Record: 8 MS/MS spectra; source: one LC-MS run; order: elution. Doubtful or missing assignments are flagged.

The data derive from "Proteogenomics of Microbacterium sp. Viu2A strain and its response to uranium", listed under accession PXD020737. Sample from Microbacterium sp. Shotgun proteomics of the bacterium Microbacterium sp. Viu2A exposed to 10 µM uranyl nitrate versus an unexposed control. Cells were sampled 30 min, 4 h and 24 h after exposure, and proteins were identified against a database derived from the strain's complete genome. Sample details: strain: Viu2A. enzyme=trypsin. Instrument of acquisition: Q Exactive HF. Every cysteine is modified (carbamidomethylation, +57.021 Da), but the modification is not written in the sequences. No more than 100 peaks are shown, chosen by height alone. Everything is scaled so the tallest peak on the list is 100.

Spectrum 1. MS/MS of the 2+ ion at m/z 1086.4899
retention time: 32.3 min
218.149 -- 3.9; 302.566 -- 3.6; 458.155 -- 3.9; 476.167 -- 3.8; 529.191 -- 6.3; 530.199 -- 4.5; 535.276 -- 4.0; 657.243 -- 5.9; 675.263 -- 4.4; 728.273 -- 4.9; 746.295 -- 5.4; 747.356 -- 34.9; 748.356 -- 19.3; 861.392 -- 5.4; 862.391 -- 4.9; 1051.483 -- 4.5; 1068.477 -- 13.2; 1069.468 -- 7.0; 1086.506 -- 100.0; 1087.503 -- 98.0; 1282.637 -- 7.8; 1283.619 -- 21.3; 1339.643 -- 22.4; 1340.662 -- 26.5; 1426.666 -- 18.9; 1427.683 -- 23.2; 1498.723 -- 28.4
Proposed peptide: SEGSDAQASGPVPQNPDSTEAK, 90%
Chemical formula: C87H138N26O39; Stretches of unproven order: S1-D5, A6-Q7, P11-Q14, P16-D17, S18-E20, A21-K22
Peak assignments: {"747.356": "y7", "1339.643": "y13", "748.356": "y7+i", "1426.666": "y14", "1068.477": "b12-H2O", "1282.637": "y12", "1069.468": "y10-NH3", "529.191": "b6-H2O", "657.243": "b7-H2O", "861.392": "y8", "746.295": "b8", "862.391": "y8+i", "728.273": "b8-H2O", "530.199": "b6-H2O+i", "675.263": "b7", "535.276": "y5", "458.155": "b5-H2O", "218.149": "y2", "476.167": "b5"}

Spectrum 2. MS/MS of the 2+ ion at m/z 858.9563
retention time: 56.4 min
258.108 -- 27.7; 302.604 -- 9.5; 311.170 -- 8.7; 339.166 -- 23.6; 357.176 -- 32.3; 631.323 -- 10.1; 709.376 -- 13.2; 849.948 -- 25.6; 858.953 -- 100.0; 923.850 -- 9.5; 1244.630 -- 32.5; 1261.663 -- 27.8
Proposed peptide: EQVVPVIQDTYNRR, 65%; or EQVVPVLQDTYNRR, 25%
Peak assignments under the best match: {"858.953": "prec(2+)", "1244.630": "y10-NH3", "357.176": "b3", "1261.663": "y10", "258.108": "b2", "849.948": "prec-H2O(2+)", "339.166": "b3-H2O", "709.376": "y5"}

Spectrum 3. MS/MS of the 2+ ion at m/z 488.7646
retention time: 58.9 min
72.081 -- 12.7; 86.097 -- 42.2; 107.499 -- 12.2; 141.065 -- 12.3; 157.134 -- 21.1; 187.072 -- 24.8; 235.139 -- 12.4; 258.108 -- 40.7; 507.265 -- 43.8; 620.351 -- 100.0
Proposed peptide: ADAVINAFR, 99%
Chemical formula: C43H69N13O13; Stretches of unproven order: A1-D2, N6-R9
Peak assignments: {"620.351": "y5", "507.265": "y4", "86.097": "L/I immonium", "258.108": "b3", "187.072": "b2", "72.081": "V immonium"}

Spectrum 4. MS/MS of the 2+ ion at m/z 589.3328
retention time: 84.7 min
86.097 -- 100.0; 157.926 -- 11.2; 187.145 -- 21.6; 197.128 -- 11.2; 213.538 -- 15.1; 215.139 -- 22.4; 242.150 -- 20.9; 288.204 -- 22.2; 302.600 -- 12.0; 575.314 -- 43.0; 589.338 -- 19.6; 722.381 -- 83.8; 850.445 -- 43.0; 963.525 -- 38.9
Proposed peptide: LTLQFASELR, 99%
Chemical formula: C53H88N14O16; Stretches of unproven order: L1-T2, A6-E8, L9-R10
Peak assignments: {"86.097": "L/I immonium", "722.381": "y6", "850.445": "y7", "575.314": "y5", "963.525": "y8", "215.139": "b2", "288.204": "y2", "187.145": "a2", "242.150": "internal LQ", "197.128": "b2-H2O"}

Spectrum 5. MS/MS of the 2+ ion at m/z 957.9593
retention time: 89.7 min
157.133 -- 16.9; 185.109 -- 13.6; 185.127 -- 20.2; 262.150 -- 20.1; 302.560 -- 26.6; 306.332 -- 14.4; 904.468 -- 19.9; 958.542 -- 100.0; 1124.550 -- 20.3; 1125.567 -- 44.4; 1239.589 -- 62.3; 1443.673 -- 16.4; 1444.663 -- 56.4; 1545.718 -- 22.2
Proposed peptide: ALGETGFDGYTALEVESR, 90%
Chemical formula: C83H127N21O31; Stretches of unproven order: A1-L2, G3-T5, G6-F7, G9-Y10, T11-E16, S17-R18
Peak assignments: {"1239.589": "y11", "1124.550": "y10", "185.127": "b2", "262.150": "y2", "904.468": "y8", "157.133": "a2", "1443.673": "y13"}

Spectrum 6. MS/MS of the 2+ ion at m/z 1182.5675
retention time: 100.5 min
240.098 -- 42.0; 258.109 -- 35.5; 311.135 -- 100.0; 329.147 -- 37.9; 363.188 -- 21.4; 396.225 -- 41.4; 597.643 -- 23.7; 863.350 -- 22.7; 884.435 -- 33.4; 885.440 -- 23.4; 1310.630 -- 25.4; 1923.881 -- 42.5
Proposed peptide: EQAIVNGDIDYYVGTYSITDK, 60%
Peak assignments: {"311.135": "b3-H2O", "240.098": "b2-H2O", "329.147": "b3", "258.109": "b2", "884.435": "y8", "885.440": "y8+i", "363.188": "y3"}

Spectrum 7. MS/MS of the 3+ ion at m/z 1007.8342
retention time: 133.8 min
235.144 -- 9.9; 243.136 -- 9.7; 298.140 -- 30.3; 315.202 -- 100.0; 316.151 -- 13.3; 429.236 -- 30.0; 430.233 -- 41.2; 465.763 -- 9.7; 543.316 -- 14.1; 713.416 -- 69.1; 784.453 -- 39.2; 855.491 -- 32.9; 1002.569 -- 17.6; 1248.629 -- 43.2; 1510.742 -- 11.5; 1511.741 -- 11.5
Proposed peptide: VSELPSGQGLNAATGEYVDMFAAGIIDPAK, 90%
Chemical formula: C133H209N33O45S; Stretches of unproven order: V1-E3, P5-E16, Y17-V18, D19-M20, G24-I25, P28-K30
Peak assignments: {"315.202": "y3", "713.416": "y7", "1248.629": "y12", "430.233": "y4", "784.453": "y8", "855.491": "y9", "298.140": "b3-H2O", "429.236": "b4", "1002.569": "y10", "543.316": "y5", "316.151": "b3", "1511.741": "y14+i", "1510.742": "y14", "243.136": "internal EL"}

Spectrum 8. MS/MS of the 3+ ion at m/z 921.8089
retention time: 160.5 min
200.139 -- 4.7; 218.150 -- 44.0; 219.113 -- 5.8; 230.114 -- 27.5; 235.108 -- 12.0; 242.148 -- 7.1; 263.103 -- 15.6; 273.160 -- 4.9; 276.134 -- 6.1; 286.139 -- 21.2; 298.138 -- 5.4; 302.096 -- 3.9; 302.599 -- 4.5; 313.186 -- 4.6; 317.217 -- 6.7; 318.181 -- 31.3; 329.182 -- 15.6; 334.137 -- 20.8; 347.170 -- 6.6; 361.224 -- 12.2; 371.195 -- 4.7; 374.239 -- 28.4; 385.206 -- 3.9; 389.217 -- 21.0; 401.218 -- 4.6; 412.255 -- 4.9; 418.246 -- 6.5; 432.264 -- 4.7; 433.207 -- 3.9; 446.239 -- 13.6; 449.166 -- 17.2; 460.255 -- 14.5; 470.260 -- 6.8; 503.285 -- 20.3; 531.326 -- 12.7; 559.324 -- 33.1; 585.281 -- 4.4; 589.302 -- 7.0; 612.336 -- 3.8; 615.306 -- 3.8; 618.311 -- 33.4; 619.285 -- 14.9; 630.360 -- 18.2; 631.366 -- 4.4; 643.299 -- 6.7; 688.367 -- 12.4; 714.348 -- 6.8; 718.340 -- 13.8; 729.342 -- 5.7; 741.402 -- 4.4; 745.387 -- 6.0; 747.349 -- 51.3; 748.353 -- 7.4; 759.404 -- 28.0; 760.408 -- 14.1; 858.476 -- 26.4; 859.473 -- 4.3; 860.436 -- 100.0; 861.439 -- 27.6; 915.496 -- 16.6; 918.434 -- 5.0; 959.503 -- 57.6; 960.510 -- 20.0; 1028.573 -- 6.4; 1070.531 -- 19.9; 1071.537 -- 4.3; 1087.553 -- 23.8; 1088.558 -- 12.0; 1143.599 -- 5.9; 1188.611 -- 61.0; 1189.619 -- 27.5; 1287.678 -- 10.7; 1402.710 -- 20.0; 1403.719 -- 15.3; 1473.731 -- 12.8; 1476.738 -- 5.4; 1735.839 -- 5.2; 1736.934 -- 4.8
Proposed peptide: AVFAGLAEVGIDFADVTQVLEDEGVAK, 99%
Chemical formula: C124H195N29O42; Stretches of unproven order: A1-F3, A26-K27
Peak assignments: {"860.436": "y8", "1188.611": "y11", "959.503": "y9", "747.349": "y7", "218.150": "y2", "618.311": "y6", "559.324": "b6", "318.181": "b3", "374.239": "y4", "759.404": "b8", "861.439": "y8+i", "230.114": "internal TQ", "1189.619": "y11+i", "858.476": "b9", "1087.553": "y10", "286.139": "internal EVG", "389.217": "b4", "334.137": "internal DFA", "503.285": "y5", "1402.710": "y13", "960.510": "y9+i", "1070.531": "y10-NH3", "630.360": "b7", "449.166": "internal DFAD", "915.496": "b10", "329.182": "internal VTQ", "263.103": "internal DF", "1403.719": "y13+i", "760.408": "b8+i", "446.239": "b5", "1473.731": "y14", "531.326": "a6", "361.224": "a4", "1088.558": "y10+i", "235.108": "internal DF-CO", "1287.678": "y12", "748.353": "y7+i", "242.148": "internal AGL", "470.260": "internal QVLE", "317.217": "y3", "418.246": "a5", "1028.573": "b11", "276.134": "internal FAG", "1143.599": "b12", "219.113": "internal FA", "729.342": "y7-H2O", "1476.738": "b15", "1735.839": "y16", "371.195": "internal GLAE", "200.139": "y2-H2O", "313.186": "internal AGLA", "631.366": "b7+i", "1071.537": "y10-NH3+i", "859.473": "b9+i", "302.096": "internal DEG", "433.207": "internal GIDF", "385.206": "internal VGID"}